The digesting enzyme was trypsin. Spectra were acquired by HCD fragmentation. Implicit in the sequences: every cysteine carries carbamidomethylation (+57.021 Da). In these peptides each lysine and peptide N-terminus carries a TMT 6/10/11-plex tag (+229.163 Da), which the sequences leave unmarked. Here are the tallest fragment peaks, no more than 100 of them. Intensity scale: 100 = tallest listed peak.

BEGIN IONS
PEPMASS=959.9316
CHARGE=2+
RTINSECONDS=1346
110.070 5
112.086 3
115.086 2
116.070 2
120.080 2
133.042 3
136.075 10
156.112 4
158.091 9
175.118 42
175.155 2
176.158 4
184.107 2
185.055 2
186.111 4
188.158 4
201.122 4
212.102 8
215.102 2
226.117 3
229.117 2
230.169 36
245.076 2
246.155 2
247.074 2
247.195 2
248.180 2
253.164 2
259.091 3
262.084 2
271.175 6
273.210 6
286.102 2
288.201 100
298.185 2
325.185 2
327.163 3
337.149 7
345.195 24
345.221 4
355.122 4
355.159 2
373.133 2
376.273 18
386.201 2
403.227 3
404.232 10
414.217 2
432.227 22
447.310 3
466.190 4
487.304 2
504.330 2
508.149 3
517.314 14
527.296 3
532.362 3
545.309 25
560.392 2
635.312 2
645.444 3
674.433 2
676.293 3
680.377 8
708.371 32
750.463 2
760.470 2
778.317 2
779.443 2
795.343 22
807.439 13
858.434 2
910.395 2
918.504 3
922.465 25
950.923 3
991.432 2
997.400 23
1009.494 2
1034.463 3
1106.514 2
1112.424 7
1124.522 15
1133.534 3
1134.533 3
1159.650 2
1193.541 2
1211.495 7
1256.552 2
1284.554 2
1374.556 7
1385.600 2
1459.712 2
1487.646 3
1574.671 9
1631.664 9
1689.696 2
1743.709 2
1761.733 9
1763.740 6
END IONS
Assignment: DSLYVDSDCTMDIR (99%)
Calculated monoisotopic mass: 1917.8651 Da
Matched intensity: 75%
Observed mass: 1917.849 Da
Annotation: 175.118 (y(1)) | 288.201 (y(2)) | 403.227 (y(3)) | 635.312 (y(5)) | 795.343 (y(6)) | 997.400 (y(8)) | 1112.424 (y(9)) | 1211.495 (y(10)) | 1374.556 (y(11)) | 1487.646 (y(12)) | 1574.671 (y(13)) | 345.195 (b(1)) | 432.227 (b(2)) | 545.309 (b(3)) | 708.371 (b(4)) | 807.439 (b(5)) | 922.465 (b(6)) | 1009.494 (b(7)) | 1124.522 (b(8)) | 1284.554 (b(9)) | 1385.600 (b(10)) | 1631.664 (b(12)) | 158.091 (y(1)-NH3) | 271.175 (y(2)-NH3) | 386.201 (y(3)-NH3) | 778.317 (y(6)-NH3) | 414.217 (b(2)-H2O) | 527.296 (b(3)-H2O) | 1106.514 (b(8)-H2O) | 404.232 (a(2)) | 517.314 (a(3)) | 680.377 (a(4)) | 779.443 (a(5)) | 1256.552 (a(9)) | 950.923 (precursor-H2O^2) | 201.122 (int SL) | 215.102 (int VD) | 229.117 (int DI) | 247.074 (int MD) | 262.084 (int CT) | 508.149 (int DCTM) | 112.086 (imm. R-NH3) | 133.042 (imm. C(cam)) | 136.075 (imm. Y) | 230.169 (tag ion)